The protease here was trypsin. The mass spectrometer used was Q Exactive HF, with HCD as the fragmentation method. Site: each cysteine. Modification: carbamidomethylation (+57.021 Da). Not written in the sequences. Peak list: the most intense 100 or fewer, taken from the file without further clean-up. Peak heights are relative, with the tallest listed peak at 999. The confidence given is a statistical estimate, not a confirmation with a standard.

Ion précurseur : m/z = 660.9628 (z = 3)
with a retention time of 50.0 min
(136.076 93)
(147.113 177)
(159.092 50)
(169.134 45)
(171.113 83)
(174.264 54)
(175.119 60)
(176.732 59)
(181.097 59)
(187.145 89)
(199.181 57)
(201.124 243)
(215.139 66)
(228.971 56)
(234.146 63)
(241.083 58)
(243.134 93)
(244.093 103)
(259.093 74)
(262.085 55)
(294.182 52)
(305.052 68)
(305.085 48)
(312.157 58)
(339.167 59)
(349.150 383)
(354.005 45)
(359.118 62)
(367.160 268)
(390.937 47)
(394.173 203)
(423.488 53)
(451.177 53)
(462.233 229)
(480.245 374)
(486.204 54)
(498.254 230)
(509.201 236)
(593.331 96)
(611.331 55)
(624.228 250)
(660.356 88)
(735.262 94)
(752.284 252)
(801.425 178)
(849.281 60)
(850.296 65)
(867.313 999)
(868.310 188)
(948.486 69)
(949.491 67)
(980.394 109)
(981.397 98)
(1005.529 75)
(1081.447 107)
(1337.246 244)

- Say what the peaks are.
  y7+ = 867.313, b5-H2O+ = 480.245, b4-H2O+ = 367.160, y6+ = 752.284, y5+ = 624.228, y4+ = 509.201, b5+ = 498.254, y3+ = 394.173, y7+ iso1 = 868.310, y1+ = 147.113, y8+ = 980.394, y9+ = 1081.447, internal DQ = 244.093, y8+ iso1 = 981.397, b6-H2O+ = 593.331, y6-NH3+ = 735.262, internal IE = 243.134, internal TL-CO = 187.145, internal TL = 215.139, y7-NH3+ = 850.296, y2+ = 234.146, internal DQD = 359.118, b6+ = 611.331, internal CT = 262.085

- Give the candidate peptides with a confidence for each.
  EGPTLIECTIDQDDCSK
Confidence: highly likely

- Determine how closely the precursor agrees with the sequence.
  Theoretical m/z = 660.9557, thus error = +10.8 ppm.